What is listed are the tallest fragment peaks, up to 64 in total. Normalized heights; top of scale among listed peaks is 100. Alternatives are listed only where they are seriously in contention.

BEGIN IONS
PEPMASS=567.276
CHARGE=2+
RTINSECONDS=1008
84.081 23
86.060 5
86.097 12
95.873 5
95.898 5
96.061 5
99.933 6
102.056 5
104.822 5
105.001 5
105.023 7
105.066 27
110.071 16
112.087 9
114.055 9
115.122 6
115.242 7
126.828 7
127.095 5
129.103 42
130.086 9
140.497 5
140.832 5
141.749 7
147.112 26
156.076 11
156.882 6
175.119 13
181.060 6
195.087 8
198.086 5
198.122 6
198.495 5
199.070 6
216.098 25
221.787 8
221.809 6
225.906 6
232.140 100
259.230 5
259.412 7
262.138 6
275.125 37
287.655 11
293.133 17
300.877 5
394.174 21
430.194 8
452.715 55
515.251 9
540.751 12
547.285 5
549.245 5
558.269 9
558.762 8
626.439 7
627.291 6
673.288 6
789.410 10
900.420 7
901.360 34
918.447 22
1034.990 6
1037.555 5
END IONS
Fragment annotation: 147.112 -> y1 +K, 262.138 -> y2 +D, 547.285 -> y4 +RE, 789.410 -> y6 +EL, 918.447 -> y7 +E, 216.098 -> b2 +SQ, 129.103 -> y1-H2O, 130.086 -> y1-NH3, 515.251 -> y8-NH3²⁺, 198.086 -> b2-H2O, 199.070 -> b2-NH3, 558.269 -> precursor-H2O²⁺, 558.762 -> precursor-NH3²⁺, 84.081 -> Imm-K-NH3, 86.097 -> Imm-L/I, 102.056 -> Imm-E, 112.087 -> Imm-R-NH3
Match: SQEELREDK - 99%
PTMs: none
Calculated monoisotopic mass: 1132.5360 Da
Intensity explained: 29%
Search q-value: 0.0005
Source protein: Afadin (AFDN, P55196)
Protein positions: 1275-1283
Taxon: Homo sapiens
Order taken from the database: S1-Q2, E4-L5, R6-E7

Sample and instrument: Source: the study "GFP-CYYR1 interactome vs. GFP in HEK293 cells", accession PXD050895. The specimen is from Homo sapiens. Sample conditions: strain: HEK293; material: cell lysate; extract: GFP-Trap affinity pull-down. Enzymatic digestion was performed using trypsin. For these measurements the instrument was Q Exactive HF-X and fragmentation was done by HCD.